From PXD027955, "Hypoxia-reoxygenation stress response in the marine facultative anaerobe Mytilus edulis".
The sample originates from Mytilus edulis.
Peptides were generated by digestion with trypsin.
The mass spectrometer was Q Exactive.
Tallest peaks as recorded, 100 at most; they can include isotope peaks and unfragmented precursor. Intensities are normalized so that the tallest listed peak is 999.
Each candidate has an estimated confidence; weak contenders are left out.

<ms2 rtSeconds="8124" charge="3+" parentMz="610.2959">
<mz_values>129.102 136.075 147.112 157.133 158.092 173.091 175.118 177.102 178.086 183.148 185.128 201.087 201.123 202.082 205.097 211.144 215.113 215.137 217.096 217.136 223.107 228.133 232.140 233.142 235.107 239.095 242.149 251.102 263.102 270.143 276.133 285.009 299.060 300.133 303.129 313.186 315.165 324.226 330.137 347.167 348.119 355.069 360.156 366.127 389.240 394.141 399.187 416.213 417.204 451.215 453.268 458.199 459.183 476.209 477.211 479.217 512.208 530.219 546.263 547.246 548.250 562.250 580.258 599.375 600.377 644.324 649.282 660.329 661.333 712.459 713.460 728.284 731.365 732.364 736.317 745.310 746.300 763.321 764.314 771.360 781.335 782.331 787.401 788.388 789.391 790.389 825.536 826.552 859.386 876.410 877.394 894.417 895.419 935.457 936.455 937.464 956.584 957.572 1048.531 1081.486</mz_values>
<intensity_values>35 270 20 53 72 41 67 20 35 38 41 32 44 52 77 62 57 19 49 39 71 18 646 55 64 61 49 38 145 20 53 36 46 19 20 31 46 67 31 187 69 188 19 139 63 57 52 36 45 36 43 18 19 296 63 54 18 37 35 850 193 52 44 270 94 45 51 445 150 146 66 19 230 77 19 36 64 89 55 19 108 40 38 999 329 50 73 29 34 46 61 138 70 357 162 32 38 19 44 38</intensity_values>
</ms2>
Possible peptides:
  YSDLTSNLFGALAEN[+0.9840]GR, near certain
Modifications: deamidation on N15
Chemical formula: C79H121N21O29
Calculated monoisotopic mass: 1827.8639 Da
Mass error: +1.1 ppm
Protein: Oligomycin sensitivity conferral protein (MEDL_12134, A0A8S3QNZ0)
Protein's organism: Mytilus edulis
Residues the ladder does not order: Y1-S2, S6-N7
Annotation: y1 (175.118) | y2 (232.140) | y3 (347.167) | y4 (476.209) | y5 (547.246) | y6 (660.329) | y7 (731.365) | y8 (788.388) | y9 (935.457) | y10 (1048.531) | b2 (251.102) | b3 (366.127) | b4 (479.217) | b5 (580.258) | b7 (781.335) | b8 (894.417) | y1-NH3 (158.092) | y2-NH3 (215.113) | y3-NH3 (330.137) | y4-H2O (458.199) | y4-NH3 (459.183) | y5-NH3 (530.219) | y8-NH3 (771.360) | b3-H2O (348.119) | b5-H2O (562.250) | b6-H2O (649.282) | b7-H2O (763.321) | b7-NH3 (764.314) | b8-H2O (876.410) | b8-NH3 (877.394) | b10-NH3 (1081.486) | a2 (223.107) | a4 (451.215) | internal-AL-CO (157.133) | internal-AE-CO (173.091) | internal-FG-CO (177.102) | internal-AL (185.128) | internal-AE (201.087) | internal-SN (202.082) | internal-FG (205.097) | internal-LT (215.137) | internal-NL (228.133) | internal-GAL (242.149) | internal-FGA (276.133) | internal-TSN (303.129) | internal-GALA (313.186) | internal-SNL (315.165) | internal-LTSN (416.213) | immonium Y (136.075) | y2 13C (233.142) | y4 13C (477.211) | y5 13C (548.250) | y6 13C (661.333) | y7 13C (732.364) | y8 13C (789.391) | y8 13C2 (790.389) | b8 13C (895.419) | y9 13C (936.455) | y9 13C2 (937.464)